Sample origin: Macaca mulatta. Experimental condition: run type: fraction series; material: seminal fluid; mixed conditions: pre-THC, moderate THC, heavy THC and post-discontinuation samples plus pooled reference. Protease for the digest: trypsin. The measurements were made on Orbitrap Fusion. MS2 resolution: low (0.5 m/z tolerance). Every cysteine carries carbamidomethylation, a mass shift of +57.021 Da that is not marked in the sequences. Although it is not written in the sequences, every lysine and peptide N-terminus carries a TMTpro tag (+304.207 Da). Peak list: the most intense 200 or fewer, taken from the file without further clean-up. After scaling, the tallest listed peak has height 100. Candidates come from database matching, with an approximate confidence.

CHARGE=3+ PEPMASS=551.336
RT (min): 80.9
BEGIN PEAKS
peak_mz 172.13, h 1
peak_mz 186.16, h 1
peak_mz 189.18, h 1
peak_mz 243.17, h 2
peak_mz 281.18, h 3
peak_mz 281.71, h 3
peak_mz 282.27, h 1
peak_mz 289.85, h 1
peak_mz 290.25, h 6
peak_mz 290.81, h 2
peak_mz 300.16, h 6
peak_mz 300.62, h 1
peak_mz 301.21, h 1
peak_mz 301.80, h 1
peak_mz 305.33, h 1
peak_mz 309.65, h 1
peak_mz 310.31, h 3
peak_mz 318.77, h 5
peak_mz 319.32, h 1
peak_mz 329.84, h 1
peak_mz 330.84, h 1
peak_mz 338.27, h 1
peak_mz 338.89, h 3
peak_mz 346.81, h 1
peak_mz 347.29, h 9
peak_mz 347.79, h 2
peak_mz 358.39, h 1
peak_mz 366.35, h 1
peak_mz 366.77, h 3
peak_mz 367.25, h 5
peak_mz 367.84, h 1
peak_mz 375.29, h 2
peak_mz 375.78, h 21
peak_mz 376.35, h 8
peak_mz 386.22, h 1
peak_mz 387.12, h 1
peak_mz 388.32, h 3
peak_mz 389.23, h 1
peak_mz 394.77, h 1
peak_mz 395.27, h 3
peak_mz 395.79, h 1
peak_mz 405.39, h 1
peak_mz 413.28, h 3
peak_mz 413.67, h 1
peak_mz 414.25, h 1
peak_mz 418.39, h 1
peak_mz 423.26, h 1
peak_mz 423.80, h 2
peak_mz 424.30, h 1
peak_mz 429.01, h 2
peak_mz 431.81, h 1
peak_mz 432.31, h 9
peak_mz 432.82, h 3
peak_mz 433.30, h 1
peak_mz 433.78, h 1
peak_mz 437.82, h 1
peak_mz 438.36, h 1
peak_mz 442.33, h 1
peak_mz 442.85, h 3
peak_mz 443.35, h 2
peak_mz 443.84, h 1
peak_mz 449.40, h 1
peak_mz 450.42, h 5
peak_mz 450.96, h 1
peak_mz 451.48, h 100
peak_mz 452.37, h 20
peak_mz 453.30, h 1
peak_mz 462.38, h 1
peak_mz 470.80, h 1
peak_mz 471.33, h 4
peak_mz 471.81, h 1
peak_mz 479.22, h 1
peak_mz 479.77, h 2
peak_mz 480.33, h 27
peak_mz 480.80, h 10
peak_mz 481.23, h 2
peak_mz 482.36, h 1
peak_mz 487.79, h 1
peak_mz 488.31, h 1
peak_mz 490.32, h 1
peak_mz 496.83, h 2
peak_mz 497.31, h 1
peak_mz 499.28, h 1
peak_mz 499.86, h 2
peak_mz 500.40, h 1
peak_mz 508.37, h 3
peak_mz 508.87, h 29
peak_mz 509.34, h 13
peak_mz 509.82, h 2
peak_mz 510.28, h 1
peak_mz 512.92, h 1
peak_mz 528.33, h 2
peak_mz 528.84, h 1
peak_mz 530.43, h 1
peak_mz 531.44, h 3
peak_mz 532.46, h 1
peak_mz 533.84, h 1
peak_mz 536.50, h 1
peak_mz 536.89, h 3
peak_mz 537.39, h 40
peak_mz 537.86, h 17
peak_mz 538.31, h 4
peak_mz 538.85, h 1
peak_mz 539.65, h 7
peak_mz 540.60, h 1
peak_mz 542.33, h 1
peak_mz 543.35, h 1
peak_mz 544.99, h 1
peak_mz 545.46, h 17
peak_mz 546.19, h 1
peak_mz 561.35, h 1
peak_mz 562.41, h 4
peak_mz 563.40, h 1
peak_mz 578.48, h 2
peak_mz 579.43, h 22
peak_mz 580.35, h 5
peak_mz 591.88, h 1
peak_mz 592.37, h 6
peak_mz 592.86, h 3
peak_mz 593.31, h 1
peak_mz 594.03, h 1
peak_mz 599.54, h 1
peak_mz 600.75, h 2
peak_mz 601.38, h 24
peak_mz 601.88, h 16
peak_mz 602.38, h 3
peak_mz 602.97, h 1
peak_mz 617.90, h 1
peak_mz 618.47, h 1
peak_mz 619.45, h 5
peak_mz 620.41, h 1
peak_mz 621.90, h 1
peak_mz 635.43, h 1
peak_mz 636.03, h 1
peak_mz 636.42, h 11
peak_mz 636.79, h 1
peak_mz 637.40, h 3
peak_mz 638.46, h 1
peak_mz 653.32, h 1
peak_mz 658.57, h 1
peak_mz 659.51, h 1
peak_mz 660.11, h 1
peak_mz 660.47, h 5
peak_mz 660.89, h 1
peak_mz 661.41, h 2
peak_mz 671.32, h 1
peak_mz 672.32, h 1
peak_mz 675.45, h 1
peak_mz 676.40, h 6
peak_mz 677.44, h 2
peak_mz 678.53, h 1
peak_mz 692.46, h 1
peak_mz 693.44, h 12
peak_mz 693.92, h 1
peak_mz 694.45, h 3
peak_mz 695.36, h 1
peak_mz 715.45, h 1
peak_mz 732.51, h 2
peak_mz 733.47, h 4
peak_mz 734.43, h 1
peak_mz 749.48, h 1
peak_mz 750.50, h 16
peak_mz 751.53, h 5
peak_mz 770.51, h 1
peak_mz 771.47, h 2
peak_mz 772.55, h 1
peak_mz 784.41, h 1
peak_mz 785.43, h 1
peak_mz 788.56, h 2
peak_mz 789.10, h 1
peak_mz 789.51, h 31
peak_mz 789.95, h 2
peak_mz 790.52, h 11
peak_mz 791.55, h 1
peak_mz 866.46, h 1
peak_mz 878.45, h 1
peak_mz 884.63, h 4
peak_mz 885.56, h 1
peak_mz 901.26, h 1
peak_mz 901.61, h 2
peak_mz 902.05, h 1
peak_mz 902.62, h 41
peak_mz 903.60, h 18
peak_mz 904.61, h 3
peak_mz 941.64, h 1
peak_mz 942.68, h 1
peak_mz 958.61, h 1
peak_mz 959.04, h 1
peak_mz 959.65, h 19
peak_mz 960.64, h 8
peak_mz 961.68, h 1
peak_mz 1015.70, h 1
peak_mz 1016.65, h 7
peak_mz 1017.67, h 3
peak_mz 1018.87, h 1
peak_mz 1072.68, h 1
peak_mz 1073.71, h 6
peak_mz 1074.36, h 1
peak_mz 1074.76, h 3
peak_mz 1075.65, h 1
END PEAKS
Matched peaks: y1 +K (451.48), y2 +Q (579.43), y2^2+ (290.25), y3 +G (636.42), y3^2+ (318.77), y4 +G (693.44), y4^2+ (347.29), y5 +G (750.50), y5^2+ (375.78), y6^2+ +I (432.31), b2 +IL (531.44), b3 +E (660.47), b4 +E (789.51), b5 +I (902.62), b6 +G (959.65), b6^2+ (480.33), b7 +G (1016.65), b7^2+ (508.87), b8 +G (1073.71), b8^2+ (537.39), b9^2+ +Q (601.38), y2-17 (562.41), y3-17 (619.45), y4-17 (676.40), y5-17 (733.47), b5-18 (884.63), parent-18^3+ (545.46), y1 isotope (452.37), b2 isotope (532.46), y2-17 isotope (563.40), y2 isotope (580.35), y3-17 isotope (620.41), y4-17 isotope (677.44), y5-17 isotope (734.43), y5 isotope (751.53), b5-18 isotope (885.56), b5 isotope (903.60), b6 isotope (960.64), b7 isotope (1017.67)
Match: ILEEIGGGQK - confident, 99%
Cleavages seen: 8 of 9; Termini: one end was not made by the enzyme